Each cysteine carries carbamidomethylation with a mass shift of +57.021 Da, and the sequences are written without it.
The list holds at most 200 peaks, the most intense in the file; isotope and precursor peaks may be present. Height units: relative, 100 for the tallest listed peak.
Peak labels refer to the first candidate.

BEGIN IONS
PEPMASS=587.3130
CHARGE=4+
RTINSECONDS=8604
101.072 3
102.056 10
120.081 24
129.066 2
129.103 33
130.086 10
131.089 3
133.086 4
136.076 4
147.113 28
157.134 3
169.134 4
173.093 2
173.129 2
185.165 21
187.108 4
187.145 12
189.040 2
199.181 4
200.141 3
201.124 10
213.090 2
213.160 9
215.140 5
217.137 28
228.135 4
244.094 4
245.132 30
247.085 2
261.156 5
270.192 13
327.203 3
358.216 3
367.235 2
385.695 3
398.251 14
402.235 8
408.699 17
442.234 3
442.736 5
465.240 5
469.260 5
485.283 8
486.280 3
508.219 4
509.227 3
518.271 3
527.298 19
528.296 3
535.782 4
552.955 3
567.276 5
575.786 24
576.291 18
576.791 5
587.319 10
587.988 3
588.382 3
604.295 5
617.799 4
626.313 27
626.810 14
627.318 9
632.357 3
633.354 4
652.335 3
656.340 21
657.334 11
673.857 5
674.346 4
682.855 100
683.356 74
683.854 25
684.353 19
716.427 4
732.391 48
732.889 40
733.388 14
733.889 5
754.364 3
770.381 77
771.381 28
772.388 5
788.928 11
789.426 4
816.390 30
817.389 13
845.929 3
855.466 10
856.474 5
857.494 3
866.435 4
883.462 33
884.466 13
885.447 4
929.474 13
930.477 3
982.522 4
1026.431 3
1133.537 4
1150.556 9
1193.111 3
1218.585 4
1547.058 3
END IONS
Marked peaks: 147.113 is y1 +K, 261.156 is y2 +N, 508.219 is y4 +CS, 1150.556 is y9, 575.786 is y9++, 626.313 is y10++ +T, 682.855 is y11++ +I, 732.391 is y12++ +V, 788.928 is y13++ +L, 270.192 is b2 +RL, 398.251 is b3 +Q, 527.298 is b4 +E, 656.340 is b5 +E, 770.381 is b6 +N, 385.695 is b6++, 883.462 is b7 +L, 442.234 is b7++, 982.522 is b8 +V, 129.103 is y1-H2O, 130.086 is y1-NH3, 1133.537 is y9-NH3, 567.276 is y9-NH3++, 617.799 is y10-NH3++, 673.857 is y11-H2O++, 674.346 is y11-NH3++, 866.435 is b7-NH3, 855.466 is a7, 185.165 is internal-LV-CO, 187.145 is internal-IT-CO, 200.141 is internal-NL-CO, 213.160 is internal-LV, 215.140 is internal-IT, 228.135 is internal-NL, 244.094 is internal-EN, 327.203 is internal-NLV, 101.072 is imm. Q, 102.056 is imm. E, 120.081 is imm. F, 131.089 is y1-NH3 M+1, 528.296 is b4 M+1, 576.291 is y9++ M+1, 576.791 is y9++ M+2, 626.810 is y10++ M+1, 683.356 is y11++ M+1, 683.854 is y11++ M+2, 684.353 is y11++ M+3, 732.889 is y12++ M+1, 733.388 is y12++ M+2, 733.889 is y12++ M+3, 771.381 is b6 M+1, 772.388 is b6 M+2, 789.426 is y13++ M+1, 856.474 is a7 M+1, 884.466 is b7 M+1
Ranking: {"RLQEENLVITPRLFECSNK": "99%"}
Chemical formula: C101H168N30O32S; Calculated mass: 2345.2162 Da; Cleavages seen: 12 of 18; Protein: Villin-1 (VIL1, P09327); Species: Homo sapiens; Order not shown by the fragments: R1-L2, P11-E15, C16-S17

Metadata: The sample material stems from Homo sapiens. The sample: method: Q Exactive, LC-MS/MS. Digestion was done with trypsin. Fragmented by HCD.